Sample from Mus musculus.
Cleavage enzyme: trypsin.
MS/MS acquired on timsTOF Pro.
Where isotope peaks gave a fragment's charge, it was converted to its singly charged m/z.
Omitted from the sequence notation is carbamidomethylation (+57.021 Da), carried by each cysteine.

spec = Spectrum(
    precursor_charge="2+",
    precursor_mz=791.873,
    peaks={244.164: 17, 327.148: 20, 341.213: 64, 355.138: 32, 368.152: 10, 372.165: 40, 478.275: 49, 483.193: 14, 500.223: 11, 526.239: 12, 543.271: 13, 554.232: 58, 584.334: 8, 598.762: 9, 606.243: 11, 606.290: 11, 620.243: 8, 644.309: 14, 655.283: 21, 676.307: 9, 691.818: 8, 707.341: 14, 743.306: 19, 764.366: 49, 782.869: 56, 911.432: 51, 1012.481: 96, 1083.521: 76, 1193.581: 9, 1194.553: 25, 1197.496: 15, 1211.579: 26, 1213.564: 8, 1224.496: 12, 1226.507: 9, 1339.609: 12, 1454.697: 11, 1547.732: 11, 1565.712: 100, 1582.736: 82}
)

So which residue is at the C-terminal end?
K, lysine.

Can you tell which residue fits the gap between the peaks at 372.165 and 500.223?
Spacing 128.058 -> glutamine (Q), residue mass 128.059.

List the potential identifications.
QGWQATFGGGDHPPK
ID confidence: very strong, 99%
Could also be: nothing close

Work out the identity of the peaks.
244.164: y2 | 341.213: y3 | 478.275: y4 | 707.341: y7 | 764.366: y8 | 911.432: y9 | 1012.481: y10 | 1083.521: y11 | 1211.579: y12 | 606.290: y12++ | 372.165: b3 | 500.223: b4 | 1194.553: y12-NH3 | 355.138: b3-NH3 | 483.193: b4-NH3 | 554.232: b5-NH3 | 655.283: b6-NH3 | 1224.496: b12-H2O | 782.869: parent-H2O++ | 1582.736: parent